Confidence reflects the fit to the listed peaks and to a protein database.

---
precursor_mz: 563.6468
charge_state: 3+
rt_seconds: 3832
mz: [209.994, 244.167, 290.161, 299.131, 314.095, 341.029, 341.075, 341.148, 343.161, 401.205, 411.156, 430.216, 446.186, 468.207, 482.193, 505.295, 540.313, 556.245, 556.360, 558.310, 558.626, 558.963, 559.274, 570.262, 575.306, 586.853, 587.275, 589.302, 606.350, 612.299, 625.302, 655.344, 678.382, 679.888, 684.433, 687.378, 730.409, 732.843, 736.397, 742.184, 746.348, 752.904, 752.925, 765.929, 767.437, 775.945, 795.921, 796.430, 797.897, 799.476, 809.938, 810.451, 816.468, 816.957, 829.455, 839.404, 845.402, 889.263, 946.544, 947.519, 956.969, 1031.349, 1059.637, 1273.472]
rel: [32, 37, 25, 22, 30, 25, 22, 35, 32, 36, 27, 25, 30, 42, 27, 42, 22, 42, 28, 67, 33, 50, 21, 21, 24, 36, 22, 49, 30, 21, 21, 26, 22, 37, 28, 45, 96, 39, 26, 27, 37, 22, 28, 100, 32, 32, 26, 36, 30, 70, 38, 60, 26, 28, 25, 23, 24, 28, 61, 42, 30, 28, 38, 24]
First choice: ASATGELIFDNVKVPK
Posterior probability: 0.99
Modified residues: none
Molecular formula: C76H125N19O24
Calculated mass: 1687.9145 Da
Error: +2.4 ppm
Intensity explained: 25%
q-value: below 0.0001
Stretches of unproven order: A1-S2, G5-E6, N11-V14, P15-K16
Fragment assignments: y2 = 244.17 | internal-TGEL = 401.21 | y10++ = 586.85 | b7-H2O = 612.30 | y12++ = 679.89 | y6 = 684.43 | y13++ = 730.41 | y14++ = 765.93 | y7 = 799.48 | y8 = 946.54 | y9 = 1059.64

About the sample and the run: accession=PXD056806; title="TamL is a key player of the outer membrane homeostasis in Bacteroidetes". The biological source of the sample is Flavobacterium johnsoniae. Experimental condition: medium: CYE medium. Protease for the digest: trypsin. Data acquired on timsTOF Pro.